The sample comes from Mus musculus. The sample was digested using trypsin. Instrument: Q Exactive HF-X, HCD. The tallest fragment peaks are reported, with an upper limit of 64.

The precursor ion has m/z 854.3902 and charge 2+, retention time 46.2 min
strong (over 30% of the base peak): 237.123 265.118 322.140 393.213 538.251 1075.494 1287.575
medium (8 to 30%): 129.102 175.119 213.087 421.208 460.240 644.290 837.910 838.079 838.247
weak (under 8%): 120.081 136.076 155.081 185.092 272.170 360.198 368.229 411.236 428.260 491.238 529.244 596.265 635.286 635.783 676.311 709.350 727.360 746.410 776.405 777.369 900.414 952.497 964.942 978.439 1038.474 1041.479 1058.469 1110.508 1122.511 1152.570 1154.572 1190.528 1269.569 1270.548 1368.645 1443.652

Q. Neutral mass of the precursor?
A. 1706.766 Da, calculated as (m/z − 1.00728) × 2.

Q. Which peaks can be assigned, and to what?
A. 175.119 [y1 +R] | 360.198 [y4 +GGA] | 491.238 [y5 +M] | 777.369 [y8 +TGQ] | 978.439 [y10 +SN] | 1075.494 [y11 +P] | 538.251 [y11^2] | 1190.528 [y12 +D] | 1287.575 [y13 +P] | 644.290 [y13^2] | 1443.652 [y15 +GV] | 265.118 [b2 +TY] | 322.140 [b3 +G] | 421.208 [b4 +V] | 1058.469 [y11-17] | 529.244 [y11-18^2] | 1269.569 [y13-18] | 1270.548 [y13-17] | 635.286 [y13-18^2] | 635.783 [y13-17^2] | 237.123 [a2] | 393.213 [a4] | 185.092 [PS internal] | 213.087 [PD internal] | 136.076 [imm(Y)]

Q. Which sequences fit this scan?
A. TYGVPDPSNTGQMGGAR
Reliability: high, 99%

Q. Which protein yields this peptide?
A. Nuclear receptor coactivator 3 (Ncoa3, O09000), residues 409 to 425.

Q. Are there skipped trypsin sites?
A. Zero missed sites.

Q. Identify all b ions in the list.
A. b2, b3 and b4.